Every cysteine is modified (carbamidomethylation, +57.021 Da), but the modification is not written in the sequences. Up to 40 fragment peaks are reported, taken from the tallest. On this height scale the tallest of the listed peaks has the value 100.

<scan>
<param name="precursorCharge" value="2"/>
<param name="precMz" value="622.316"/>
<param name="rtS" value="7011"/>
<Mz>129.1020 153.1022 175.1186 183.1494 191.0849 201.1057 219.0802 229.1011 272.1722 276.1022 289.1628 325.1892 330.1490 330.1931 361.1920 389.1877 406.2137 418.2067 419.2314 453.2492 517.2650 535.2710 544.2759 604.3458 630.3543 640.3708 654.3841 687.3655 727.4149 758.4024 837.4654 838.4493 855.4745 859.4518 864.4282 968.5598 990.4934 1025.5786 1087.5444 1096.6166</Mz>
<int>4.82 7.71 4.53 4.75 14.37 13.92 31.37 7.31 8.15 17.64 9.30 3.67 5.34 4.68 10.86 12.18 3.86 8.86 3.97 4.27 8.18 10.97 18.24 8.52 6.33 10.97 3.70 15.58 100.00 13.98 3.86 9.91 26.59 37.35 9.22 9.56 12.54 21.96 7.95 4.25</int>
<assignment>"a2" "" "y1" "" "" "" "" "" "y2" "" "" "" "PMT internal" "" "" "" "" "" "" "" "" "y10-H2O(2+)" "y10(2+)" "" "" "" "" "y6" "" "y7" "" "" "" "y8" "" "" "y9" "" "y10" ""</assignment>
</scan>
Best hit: GVPMTAGCVVPR - 0.99
Mods: only the fixed ones; Backbone bonds with an ion: 7 of 11; Taxon: Mycobacterium tuberculosis; Observed mass: 1242.617 Da; Order taken from the database: G1-V2, G7-V10
Further peaks fit a co-eluting peptide: M[Oxidation]AGLQPLVEGGR, charge 2, m/z 622.33; its peaks: b2 219.08, b3 276.10, y3 289.16, b4 389.19, y4 418.21, y7 727.41, y8 855.47, y9 968.56, y10 1025.58, y11 1096.62

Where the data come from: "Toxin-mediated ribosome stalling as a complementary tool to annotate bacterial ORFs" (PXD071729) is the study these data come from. Sample source (organism): Mycobacterium tuberculosis H37Rv. The protease used was trypsin. The data come from Orbitrap Eclipse.